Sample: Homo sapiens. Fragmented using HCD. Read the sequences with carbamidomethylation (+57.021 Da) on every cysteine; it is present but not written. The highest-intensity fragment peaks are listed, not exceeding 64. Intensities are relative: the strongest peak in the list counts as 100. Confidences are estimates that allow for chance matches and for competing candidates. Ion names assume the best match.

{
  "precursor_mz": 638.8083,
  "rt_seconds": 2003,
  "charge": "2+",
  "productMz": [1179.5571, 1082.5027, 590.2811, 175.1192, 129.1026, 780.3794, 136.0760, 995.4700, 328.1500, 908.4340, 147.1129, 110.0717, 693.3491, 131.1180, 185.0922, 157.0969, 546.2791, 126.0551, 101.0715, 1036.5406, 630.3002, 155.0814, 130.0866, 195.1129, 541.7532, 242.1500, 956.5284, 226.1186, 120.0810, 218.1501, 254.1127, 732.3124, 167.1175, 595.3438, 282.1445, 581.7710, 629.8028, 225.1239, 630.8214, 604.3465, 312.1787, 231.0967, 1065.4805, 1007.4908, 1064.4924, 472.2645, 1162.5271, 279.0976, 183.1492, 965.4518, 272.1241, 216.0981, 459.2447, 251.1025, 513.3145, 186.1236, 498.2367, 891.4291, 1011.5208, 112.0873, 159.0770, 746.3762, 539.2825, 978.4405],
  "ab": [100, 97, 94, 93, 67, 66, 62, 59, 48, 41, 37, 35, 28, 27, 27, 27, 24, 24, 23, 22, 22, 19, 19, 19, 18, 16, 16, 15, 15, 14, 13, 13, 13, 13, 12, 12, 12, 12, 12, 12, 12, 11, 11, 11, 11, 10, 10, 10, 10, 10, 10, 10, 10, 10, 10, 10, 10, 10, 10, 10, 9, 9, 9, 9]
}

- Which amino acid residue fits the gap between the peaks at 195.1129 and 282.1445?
  Subtraction gives 87.0316, which matches the residue mass of serine (S) (87.0320).

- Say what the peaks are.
  101.07 Imm-Q, 110.07 Imm-H, 112.09 Imm-R-NH3, 120.08 Imm-F, 157.10 int(PS-CO), 167.12 a2, 175.12 y1, 185.09 int(PS), 195.11 b2, 216.10 int(SQ), 254.11 int(PSS-H2O), 272.12 int(PSS), 282.14 b3, 312.18 y2, 459.24 y3, 498.24 y8²⁺, 541.75 y9²⁺, 546.28 y4, 581.77 y10-NH3²⁺, 590.28 y10²⁺, 629.80 prec-H2O²⁺, 630.30 prec-NH3²⁺, 693.35 y5, 780.38 y6, 908.43 y7, 978.44 y8-NH3, 995.47 y8, 1064.49 y9-H2O, 1065.48 y9-NH3, 1082.50 y9, 1162.53 y10-NH3, 1179.56 y10

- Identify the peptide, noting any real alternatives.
  PPSSQSFSFHR (99%)